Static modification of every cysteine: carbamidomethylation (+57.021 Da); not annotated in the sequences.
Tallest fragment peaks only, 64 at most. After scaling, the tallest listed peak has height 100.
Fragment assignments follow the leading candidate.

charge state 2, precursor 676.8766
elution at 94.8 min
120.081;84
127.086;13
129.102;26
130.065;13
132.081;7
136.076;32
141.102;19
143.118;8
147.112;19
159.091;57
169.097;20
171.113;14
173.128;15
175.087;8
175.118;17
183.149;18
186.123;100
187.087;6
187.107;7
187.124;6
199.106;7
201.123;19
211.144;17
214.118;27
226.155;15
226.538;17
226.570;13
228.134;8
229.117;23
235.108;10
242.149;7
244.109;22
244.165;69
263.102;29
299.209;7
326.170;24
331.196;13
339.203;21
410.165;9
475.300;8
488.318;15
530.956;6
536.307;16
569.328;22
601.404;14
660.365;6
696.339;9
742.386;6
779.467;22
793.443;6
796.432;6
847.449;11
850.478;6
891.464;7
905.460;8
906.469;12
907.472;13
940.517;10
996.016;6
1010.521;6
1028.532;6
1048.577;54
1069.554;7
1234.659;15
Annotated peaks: 147.112 -> y1; 793.443 -> y7; 940.517 -> y8; 1069.554 -> y9; 171.113 -> b2; 129.102 -> y1-H2O; 143.118 -> a2; 120.081 -> immonium F; 136.076 -> immonium Y
Ranked matches:
1) LGIEFAVYEALK 90%
Formula: C65H101N13O18
Error: -0.1 ppm
Residues the ladder does not order: L1-G2, A6-L11

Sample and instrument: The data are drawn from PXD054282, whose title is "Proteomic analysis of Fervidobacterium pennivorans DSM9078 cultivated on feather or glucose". The sample was prepared from Fervidobacterium pennivorans DSM 9078. Sample conditions: strain: DSM 9078; genome: CP003260. Enzyme used for proteolysis: trypsin. Instrument | Orbitrap Exploris 480.